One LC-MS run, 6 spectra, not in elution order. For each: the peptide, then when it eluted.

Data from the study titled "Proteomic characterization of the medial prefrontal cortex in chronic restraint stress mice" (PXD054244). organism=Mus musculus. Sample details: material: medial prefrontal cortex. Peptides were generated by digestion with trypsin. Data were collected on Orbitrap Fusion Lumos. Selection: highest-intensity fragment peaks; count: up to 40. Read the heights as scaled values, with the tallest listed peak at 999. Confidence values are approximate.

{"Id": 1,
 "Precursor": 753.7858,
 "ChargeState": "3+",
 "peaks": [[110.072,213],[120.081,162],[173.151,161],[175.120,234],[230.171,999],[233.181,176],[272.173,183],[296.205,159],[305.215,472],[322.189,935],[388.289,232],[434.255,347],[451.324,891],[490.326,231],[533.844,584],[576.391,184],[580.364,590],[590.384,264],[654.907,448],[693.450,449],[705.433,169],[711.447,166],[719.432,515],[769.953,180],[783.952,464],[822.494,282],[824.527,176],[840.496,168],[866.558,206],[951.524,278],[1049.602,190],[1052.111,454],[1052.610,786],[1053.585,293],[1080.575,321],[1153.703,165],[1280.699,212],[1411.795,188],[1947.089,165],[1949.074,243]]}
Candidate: (tmtpro)-EK(tmtpro)LSIEEELEK(tmtpro)
ID confidence: 99%
Interpreted peaks:
mz,ion
451.324,y1
580.364,y2
533.844,b4++
719.432,b7++
305.215,tag ion
783.952,b8++
693.450,y3
654.907,b6++
434.255,b1
1080.575,y6
822.494,y4
951.524,y5
590.384,b5++
490.326,b3++
1280.699,y8
866.558,b2
840.496,b9++
Retention time: 40.3 min

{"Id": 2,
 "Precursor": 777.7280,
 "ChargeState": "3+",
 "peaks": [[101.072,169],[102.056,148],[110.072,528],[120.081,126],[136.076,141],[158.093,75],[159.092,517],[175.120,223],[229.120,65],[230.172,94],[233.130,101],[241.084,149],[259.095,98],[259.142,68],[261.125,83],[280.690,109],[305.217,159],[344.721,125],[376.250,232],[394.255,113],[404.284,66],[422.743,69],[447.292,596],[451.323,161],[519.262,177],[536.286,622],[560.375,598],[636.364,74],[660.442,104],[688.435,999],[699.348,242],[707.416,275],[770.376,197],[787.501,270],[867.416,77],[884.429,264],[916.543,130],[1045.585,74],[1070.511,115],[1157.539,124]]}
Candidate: (tmtpro)-AALQVEEESWNAYPYTR
ID confidence: 99%
Interpreted peaks:
mz,ion
688.435,b4
536.286,y4
560.375,b3
447.292,b2
159.092,imm. W
787.501,b5
884.429,y7
699.348,y5
376.250,b1
175.120,y1
770.376,y6
519.262,y4-NH3
101.072,imm. Q
305.217,tag ion
241.084,internal EE-H2O
102.056,imm. E
136.076,imm. Y
916.543,b6
1157.539,y9
1070.511,y8
660.442,a4
233.130,internal YP-CO
259.095,internal EE
261.125,internal YP
867.416,y7-NH3
158.093,y1-NH3
1045.585,b7
259.142,y2-NH3
229.120,internal VE
Retention time: 45.5 min

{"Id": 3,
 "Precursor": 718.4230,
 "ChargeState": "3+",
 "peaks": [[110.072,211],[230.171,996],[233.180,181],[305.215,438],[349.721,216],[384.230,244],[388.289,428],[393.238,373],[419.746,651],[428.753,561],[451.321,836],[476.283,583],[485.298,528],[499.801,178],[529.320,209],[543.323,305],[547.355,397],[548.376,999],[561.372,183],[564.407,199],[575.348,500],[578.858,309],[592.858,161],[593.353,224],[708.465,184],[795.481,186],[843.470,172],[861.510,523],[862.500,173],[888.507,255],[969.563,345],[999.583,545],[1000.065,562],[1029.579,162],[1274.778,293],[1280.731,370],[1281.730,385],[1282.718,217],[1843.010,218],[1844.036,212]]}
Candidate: (tmtpro)-K(tmtpro)TC(cam)SVSSSGSIK(tmtpro)
ID confidence: 99%
Interpreted peaks:
mz,ion
451.321,y1
476.283,y7-H2O++
305.215,tag ion
969.563,y7
543.323,b4++
564.407,y2
795.481,y5
708.465,y4
499.801,b3++
843.470,b11-NH3++
592.858,b5++
Retention time: 23.7 min

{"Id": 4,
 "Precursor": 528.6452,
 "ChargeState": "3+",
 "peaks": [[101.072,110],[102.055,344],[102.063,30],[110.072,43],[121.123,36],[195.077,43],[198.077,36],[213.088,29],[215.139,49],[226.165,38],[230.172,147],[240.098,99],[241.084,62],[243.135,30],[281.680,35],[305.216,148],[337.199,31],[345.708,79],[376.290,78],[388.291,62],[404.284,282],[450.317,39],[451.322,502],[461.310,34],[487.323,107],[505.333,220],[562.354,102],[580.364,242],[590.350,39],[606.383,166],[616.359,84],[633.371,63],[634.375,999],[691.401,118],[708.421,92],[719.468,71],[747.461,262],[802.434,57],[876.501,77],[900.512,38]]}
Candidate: (tmtpro)-VTELEQEK(tmtpro)
ID confidence: 99%
Interpreted peaks:
mz,ion
634.375,b3
451.322,y1
102.055,imm. E
404.284,b1
747.461,b4
580.364,y2
505.333,b2
606.383,a3
305.216,tag ion
691.401,y3-NH3
101.072,imm. Q
487.323,b2-H2O
562.354,y2-H2O
708.421,y3
616.359,b3-H2O
345.708,y3-H2O++
376.290,a1
876.501,b5
719.468,a4
215.139,internal EL-CO
226.165,y1++
281.680,y2-H2O++
243.135,internal EL
Retention time: 33.0 min

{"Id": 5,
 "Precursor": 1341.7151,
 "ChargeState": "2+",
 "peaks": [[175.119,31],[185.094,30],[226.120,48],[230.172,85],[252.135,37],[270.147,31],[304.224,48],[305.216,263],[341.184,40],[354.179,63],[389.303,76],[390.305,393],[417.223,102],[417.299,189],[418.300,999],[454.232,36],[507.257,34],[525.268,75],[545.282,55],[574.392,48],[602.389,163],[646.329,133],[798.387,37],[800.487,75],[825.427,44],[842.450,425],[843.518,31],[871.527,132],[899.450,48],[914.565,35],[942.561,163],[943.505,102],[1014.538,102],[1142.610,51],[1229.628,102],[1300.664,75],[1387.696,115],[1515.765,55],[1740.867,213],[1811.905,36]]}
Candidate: (tmtpro)-LPSPTAAPQQSASQATPVTQGQGR
ID confidence: 99%
Interpreted peaks:
mz,ion
418.300,b1
842.450,y8
390.305,a1
305.216,tag ion
1740.867,y17
942.561,b7
602.389,b3
646.329,y6
871.527,b6
1387.696,y14
1014.538,y10
943.505,y9
1229.628,y12
417.223,y4
800.487,b5
1300.664,y13
525.268,internal PSPTAA
354.179,internal PQQ
545.282,y5
1515.765,y15
226.120,internal PQ
574.392,a3
825.427,y8-NH3
341.184,internal PTAA
252.135,internal PTA-H2O
454.232,internal PSPTA
1811.905,y18
914.565,a7
175.119,y1
270.147,internal PTA
185.094,internal PS
Retention time: 30.2 min

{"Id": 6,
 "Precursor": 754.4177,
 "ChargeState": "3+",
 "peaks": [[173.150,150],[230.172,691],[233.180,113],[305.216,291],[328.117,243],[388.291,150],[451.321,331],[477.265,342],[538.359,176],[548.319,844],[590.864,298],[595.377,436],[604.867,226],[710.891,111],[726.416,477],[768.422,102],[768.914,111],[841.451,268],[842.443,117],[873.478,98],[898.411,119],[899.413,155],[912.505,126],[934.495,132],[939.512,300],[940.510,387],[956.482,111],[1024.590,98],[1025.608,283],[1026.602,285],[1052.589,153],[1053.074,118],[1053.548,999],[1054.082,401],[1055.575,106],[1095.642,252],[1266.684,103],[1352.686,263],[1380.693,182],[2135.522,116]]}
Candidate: (tmtpro)-GDK(tmtpro)GEIPDDMGSK(tmtpro)
ID confidence: 99%
Interpreted peaks:
mz,ion
1053.548,y7
548.319,b5++
726.416,y4
595.377,y3
477.265,b2
451.321,y1
305.216,tag ion
841.451,y5
1352.686,y10
1095.642,b5
328.117,internal PDD
604.867,b6++
538.359,y2
956.482,y6
710.891,b8++
768.422,b9++
Retention time: 29.9 min